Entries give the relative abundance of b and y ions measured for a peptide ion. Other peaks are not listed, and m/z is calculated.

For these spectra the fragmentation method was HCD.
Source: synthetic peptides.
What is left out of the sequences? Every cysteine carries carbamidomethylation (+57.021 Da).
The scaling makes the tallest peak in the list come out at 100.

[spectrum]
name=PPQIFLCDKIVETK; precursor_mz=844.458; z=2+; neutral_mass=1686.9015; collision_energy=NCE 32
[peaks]
147.1128: 15 y1+, 195.1128: 10 b2+, 248.1605: 59 y2+, 323.1714: 38 b3+, 377.2031: 34 y3+, 436.2554: 41 b4+, 476.2715: 39 y4+, 583.3239: 30 b5+, 589.3555: 11 y5+, 606.8259: 23 b10++,
626.8339: 3 y10++, 656.3601: 16 b11++, 683.3760: 2 y11++, 696.4079: 28 b6+, 717.4505: 20 y6+, 720.8814: 12 b12++, 747.4053: 13 y12++, 771.4053: 10 b13++, 795.9316: 100 y13++, 832.4775: 6 y7+,
856.4386: 17 b7+, 971.4655: 49 b8+, 992.5081: 27 y8+, 1099.5604: 33 b9+, 1105.5922: 24 y9+, 1212.6445: 22 b10+, 1252.6606: 42 y10+, 1311.7130: 24 b11+, 1365.7446: 21 y11+, 1440.7555: 14 b12+,
1493.8032: 10 y12+, 1590.8560: 7 y13+

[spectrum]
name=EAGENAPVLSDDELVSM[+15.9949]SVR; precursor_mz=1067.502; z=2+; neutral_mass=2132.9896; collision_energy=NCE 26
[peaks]
175.1190: 4 y1+, 201.0870: 2 b2+, 258.1085: 2 b3+, 274.1874: 2 y2+, 361.2194: 7 y3+, 387.1510: 4 b4+, 501.1940: 6 b5+, 508.2548: 3 y4+, 572.2311: 30 b6+, 595.2868: 29 y5+,
627.2875: 1 y11++, 669.2839: 2 b7+, 694.3552: 11 y6+, 768.3522: 8 b8+, 781.8901: 31 y14++, 807.4393: 6 y7+, 817.4087: 10 y15++, 874.4302: 3 y16++, 881.4363: 6 b9+, 936.4819: 6 y8+,
967.4622: 3 y18++, 968.4683: 4 b10+, 1051.5088: 6 y9+, 1083.4952: 1 b11+, 1166.5358: 13 y10+, 1198.5222: 1 b12+, 1253.5677: 47 y11+, 1327.5648: 1 b13+, 1366.6519: 34 y12+, 1465.7203: 5 y13+,
1539.7173: 3 b15+, 1562.7731: 100 y14+, 1633.8102: 10 y15+, 1747.8531: 4 y16+

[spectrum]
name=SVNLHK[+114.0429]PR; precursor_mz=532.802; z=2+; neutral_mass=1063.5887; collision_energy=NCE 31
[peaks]
175.1190: 6 y1+, 187.1077: 21 b2+, 272.1717: 37 y2+, 301.1506: 48 b3+, 326.1879: 25 y4++, 382.7299: 8 y5++, 414.2347: 7 b4+, 439.7514: 50 y6++, 489.2856: 9 y7++, 514.3096: 54 y3+,
551.2936: 12 b5+, 651.3685: 100 y4+, 764.4526: 29 y5+, 793.4315: 10 b6+, 878.4955: 60 y6+

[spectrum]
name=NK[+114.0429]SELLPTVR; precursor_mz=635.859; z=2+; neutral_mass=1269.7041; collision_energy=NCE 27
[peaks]
175.1190: 6 y1+, 274.1874: 1 y2+, 357.1881: 43 b2+, 375.2350: 2 y3+, 444.2201: 10 b3+, 472.2878: 67 y4+, 573.2627: 4 b4+, 578.8379: 36 y9++, 585.3719: 23 y5+, 686.3468: 8 b5+,
698.4559: 21 y6+, 799.4308: 21 b6+, 827.4985: 24 y7+, 914.5306: 100 y8+, 1096.5997: 2 b9+

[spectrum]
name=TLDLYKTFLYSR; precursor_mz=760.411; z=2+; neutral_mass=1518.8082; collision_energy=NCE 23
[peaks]
175.1190: 7 y1+, 215.1390: 19 b2+, 262.1510: 10 y2+, 330.1660: 64 b3+, 425.2143: 19 y3+, 443.2500: 34 b4+, 538.2984: 15 y4+, 539.2900: 7 y8++, 595.8320: 51 y9++, 606.3134: 29 b5+,
653.3455: 100 y10++, 685.3668: 32 y5+, 709.8876: 16 y11++, 734.4083: 11 b6+, 786.4145: 88 y6+, 835.4560: 17 b7+, 914.5094: 73 y7+, 982.5244: 3 b8+, 1077.5728: 55 y8+, 1095.6085: 12 b9+,
1190.6569: 9 y9+, 1258.6718: 3 b10+, 1305.6837: 25 y10+

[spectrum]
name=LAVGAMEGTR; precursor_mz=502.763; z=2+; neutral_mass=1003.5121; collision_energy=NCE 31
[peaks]
175.1190: 5 y1+, 185.1284: 45 b2+, 284.1969: 3 b3+, 333.1881: 11 y3+, 341.2183: 2 b4+, 410.7027: 10 y8++, 462.2307: 12 y4+, 593.2712: 21 y5+, 664.3083: 19 y6+, 721.3298: 100 y7+,
820.3982: 56 y8+, 891.4353: 20 y9+

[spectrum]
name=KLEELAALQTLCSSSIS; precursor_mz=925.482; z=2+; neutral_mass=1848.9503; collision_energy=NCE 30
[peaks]
219.1339: 23 y2+, 242.1863: 6 b2+, 306.1660: 6 y3+, 371.2289: 14 b3+, 393.1980: 6 y4+, 480.2300: 5 y5+, 498.7899: 10 b9++, 500.2715: 11 b4+, 549.3137: 54 b10++, 605.8557: 15 b11++,
613.3555: 40 b5+, 640.2607: 14 y6+, 684.3926: 71 b6+, 685.8710: 19 b12++, 755.4298: 82 b7+, 868.5139: 100 b8+, 996.5724: 69 b9+, 1097.6201: 49 b10+, 1210.7042: 60 b11+, 1370.7349: 10 b12+

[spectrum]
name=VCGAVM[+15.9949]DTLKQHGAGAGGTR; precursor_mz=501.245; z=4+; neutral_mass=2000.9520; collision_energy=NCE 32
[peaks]
175.1190: 9 y1+, 260.1064: 32 b2+, 317.1278: 3 b3+, 333.1881: 5 y3+, 388.1649: 18 b4+, 390.2096: 22 y4+, 392.1964: 22 y9++, 418.5618: 2 y13+++, 456.2257: 9 y10++, 456.9041: 2 y14+++,
461.2467: 13 y5+, 471.8920: 2 b13+++, 487.2333: 7 b5+, 505.9159: 35 y15+++, 518.2681: 70 y6+, 520.2732: 34 y11++, 538.9387: 49 y16+++, 557.2643: 1 b17+++, 562.6178: 18 y17+++, 576.8152: 19 y12++,
581.6249: 100 y18+++, 589.3052: 34 y7+, 627.3391: 41 y13++, 634.9685: 77 y19+++, 646.3267: 89 y8+, 684.8525: 74 y14++, 758.3702: 80 y15++, 783.3856: 35 y9+, 807.9045: 23 y16++, 843.4230: 7 y17++,
871.9338: 5 y18++, 911.4442: 23 y10+, 1039.5392: 6 y11+

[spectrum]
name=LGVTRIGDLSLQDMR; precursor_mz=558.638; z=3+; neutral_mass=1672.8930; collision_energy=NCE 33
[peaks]
171.1128: 12 b2+, 175.1190: 13 y1+, 270.1812: 2 b3+, 306.1594: 57 y2+, 406.7349: 3 b8++, 421.1864: 9 y3+, 506.7929: 2 b10++, 527.3300: 3 b5+, 549.2449: 24 y4+, 652.3430: 2 y11++,
662.3290: 19 y5+, 697.4355: 1 b7+, 702.8668: 25 y12++, 749.3610: 21 y6+, 752.4011: 30 y13++, 780.9117: 100 y14++, 812.4625: 29 b8+, 862.4451: 9 y7+, 925.5466: 6 b9+, 977.4720: 2 y8+,
1012.5786: 9 b10+, 1034.4935: 2 y9+, 1125.6626: 2 b11+, 1147.5776: 1 y10+

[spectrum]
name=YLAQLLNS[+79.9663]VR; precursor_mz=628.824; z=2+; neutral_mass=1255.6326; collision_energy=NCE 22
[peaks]
175.1190: 15 y1+, 274.1874: 13 y2+, 277.1547: 71 b2+, 348.1918: 23 b3+, 441.1857: 15 y3+, 455.2313: 6 y7++, 476.2504: 25 b4+, 490.7499: 36 y8++, 547.2919: 12 y9++, 555.2286: 32 y4+,
589.3344: 29 b5+, 668.3127: 61 y5+, 702.4185: 16 b6+, 781.3968: 59 y6+, 816.4614: 6 b7+, 909.4554: 14 y7+, 980.4925: 100 y8+, 983.4598: 3 b8+, 1082.5282: 3 b9+, 1093.5765: 4 y9+

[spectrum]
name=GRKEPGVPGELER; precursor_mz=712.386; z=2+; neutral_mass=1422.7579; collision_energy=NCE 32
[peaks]
175.1190: 56 y1+, 214.1299: 26 b2+, 342.2248: 16 b3+, 400.2191: 9 y7++, 417.2456: 23 y3+, 471.2674: 61 b4+, 504.2671: 10 b10++, 560.8091: 9 b11++, 700.3624: 34 y6+, 724.4100: 27 b7+,
953.5051: 100 y9+, 1007.5269: 17 b10+, 1082.5476: 20 y10+, 1210.6426: 29 y11+, 1249.6536: 41 b12+